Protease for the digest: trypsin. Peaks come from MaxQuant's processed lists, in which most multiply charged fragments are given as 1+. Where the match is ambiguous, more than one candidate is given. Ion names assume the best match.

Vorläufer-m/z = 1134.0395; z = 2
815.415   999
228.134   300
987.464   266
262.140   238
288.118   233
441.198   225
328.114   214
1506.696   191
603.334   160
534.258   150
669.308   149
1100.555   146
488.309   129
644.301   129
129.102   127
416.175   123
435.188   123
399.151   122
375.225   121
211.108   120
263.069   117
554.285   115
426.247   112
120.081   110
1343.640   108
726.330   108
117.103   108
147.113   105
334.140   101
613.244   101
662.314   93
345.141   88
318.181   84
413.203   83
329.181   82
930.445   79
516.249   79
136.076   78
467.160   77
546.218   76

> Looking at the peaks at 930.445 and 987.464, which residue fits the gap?
The step is 57.019; glycine (G) has residue mass 57.021 and matches it.

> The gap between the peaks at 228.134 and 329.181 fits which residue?
For a gap of 101.047, the match is threonine (T), with residue mass 101.048.

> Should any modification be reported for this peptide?
No reportable modification.

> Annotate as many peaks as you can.
147.11 = y1, 262.14 = y2, 375.23 = y3, 488.31 = y4, 603.33 = y5, 815.42 = y7, 930.45 = y8, 987.46 = y9, 1100.56 = y10, 1343.64 = y12, 1506.70 = y13, 228.13 = b2, 329.18 = b3, 662.31 = b6, 129.10 = y1-H2O, 211.11 = b2-NH3, 644.30 = b6-H2O, 288.12 = int. TDA, 318.18 = int. AFV, 328.11 = int. DPD, 334.14 = int. DAF, 345.14 = int. QTD, 416.18 = int. QTDA, 435.19 = int. TDAF, 441.20 = int. PDDL, 554.29 = int. PDDLI, 669.31 = int. PDDLID, 120.08 = immonium F, 136.08 = immonium Y

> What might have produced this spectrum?
VQTDAFVYNEIGDPDDLIDK, 99%

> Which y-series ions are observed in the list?
y1, y2, y3, y4, y5, y7, y8, y9, y10, y12 and y13.

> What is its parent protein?
Translation initiation factor eIF2B subunit delta (LOC118271877, A0A9R0DXH4, Spodoptera frugiperda), residues 600 to 619 (other genes whose proteins hold it: 2).